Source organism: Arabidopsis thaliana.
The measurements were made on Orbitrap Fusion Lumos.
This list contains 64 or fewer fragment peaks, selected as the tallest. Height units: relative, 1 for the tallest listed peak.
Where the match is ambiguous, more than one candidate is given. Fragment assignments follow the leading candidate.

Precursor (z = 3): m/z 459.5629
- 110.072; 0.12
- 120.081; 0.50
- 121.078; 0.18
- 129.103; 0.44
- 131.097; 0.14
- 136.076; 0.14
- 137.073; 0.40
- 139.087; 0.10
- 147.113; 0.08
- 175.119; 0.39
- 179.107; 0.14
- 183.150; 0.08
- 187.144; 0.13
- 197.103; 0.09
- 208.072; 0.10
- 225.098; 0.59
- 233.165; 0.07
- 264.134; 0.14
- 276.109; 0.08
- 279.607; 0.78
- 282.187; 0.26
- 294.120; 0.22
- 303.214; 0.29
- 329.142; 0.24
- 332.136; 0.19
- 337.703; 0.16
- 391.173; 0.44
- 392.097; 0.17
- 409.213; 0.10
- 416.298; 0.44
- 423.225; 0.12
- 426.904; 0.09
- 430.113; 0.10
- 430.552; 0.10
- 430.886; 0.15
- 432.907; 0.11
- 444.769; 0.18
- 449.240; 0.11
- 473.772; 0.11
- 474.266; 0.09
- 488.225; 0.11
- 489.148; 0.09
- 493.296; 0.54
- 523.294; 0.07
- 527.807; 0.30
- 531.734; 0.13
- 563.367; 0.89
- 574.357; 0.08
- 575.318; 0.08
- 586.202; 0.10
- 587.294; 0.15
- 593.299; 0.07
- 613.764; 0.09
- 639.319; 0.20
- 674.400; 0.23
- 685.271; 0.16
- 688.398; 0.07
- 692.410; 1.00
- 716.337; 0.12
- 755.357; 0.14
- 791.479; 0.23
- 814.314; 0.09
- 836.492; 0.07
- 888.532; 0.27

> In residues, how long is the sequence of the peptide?
11 amino acid residues.

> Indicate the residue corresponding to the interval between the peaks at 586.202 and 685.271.
The difference is 99.069, which corresponds to valine (V), residue mass 99.068.

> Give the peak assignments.
110.072: immonium H
120.081: immonium F
175.119: y1
197.103: a2
225.098: b2
282.187: y4^2+
294.120: b3-H3PO4
303.214: y2
337.703: y5-H2O^2+
391.173: b4-H3PO4
392.097: b3
416.298: y3
423.225: internal-PPVE
426.904: precursor-H3PO4^3+
430.552: y10^3+
430.886: y10^3+ isotope
444.769: y7^2+
488.225: b5-H3PO4
489.148: b4
493.296: y8^2+
527.807: y9-H3PO4^2+
563.367: y4
586.202: b5
587.294: b6-H3PO4
674.400: y5-H2O
685.271: b6
692.410: y5
716.337: b7-H3PO4
791.479: y6
814.314: b7
888.532: y7

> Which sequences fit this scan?
SHS(ph)PPVEFIKR, probability 99%